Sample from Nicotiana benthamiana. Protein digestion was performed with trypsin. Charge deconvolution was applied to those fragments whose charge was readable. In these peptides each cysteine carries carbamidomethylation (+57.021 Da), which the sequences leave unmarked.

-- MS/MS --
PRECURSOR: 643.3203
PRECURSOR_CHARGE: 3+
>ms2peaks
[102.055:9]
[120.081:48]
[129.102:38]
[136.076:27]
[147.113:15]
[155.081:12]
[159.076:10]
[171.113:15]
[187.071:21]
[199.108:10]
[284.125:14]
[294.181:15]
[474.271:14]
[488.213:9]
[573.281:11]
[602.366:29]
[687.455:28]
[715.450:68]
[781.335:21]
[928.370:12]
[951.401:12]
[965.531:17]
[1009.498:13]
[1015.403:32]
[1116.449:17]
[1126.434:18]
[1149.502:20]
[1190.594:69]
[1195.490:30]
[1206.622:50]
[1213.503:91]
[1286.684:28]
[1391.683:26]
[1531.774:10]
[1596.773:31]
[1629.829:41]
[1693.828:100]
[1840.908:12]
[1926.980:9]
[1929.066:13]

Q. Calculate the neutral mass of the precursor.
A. The calculation (m/z − 1.00728) × 3 returns 1926.939 Da.

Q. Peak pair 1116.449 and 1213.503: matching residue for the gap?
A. Subtraction gives 97.054, which matches the residue mass of proline (P) (97.053).

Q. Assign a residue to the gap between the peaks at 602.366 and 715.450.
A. Delta = 113.084; match: leucine or isoleucine (L/I) (residue mass 113.084).

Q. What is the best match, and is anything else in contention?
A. KIFVGGIPTSM(ox)NEDEFK
Assignment confidence: very high, 99%
Lower-ranked matches: none

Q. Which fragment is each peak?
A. y10 at 1213.503; b7 at 715.450; Imm-F at 120.081; y1-H2O at 129.102; y8 at 1015.403; y10-H2O at 1195.490; b6 at 602.366; a7 at 687.455; y6 at 781.335; y10-CH4SO at 1149.502; y9 at 1116.449; y1 at 147.113; y2 at 294.181; y7 at 928.370; y8-CH4SO at 951.401; Imm-E at 102.055

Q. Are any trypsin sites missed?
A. Cleavage was missed after K1, for a total of 1.

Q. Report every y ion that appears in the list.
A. y1, y2, y6, y7, y8, y9 and y10.

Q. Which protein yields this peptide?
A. Heterogeneous nuclear ribonucleoprotein 1-like (LOC104220629, A0A1U7W5C3, Nicotiana sylvestris), residues 104 to 120; the same sequence is also encoded elsewhere (other genes: 1).

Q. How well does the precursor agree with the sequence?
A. The calculated m/z is 643.3205, so the error is -0.3 ppm.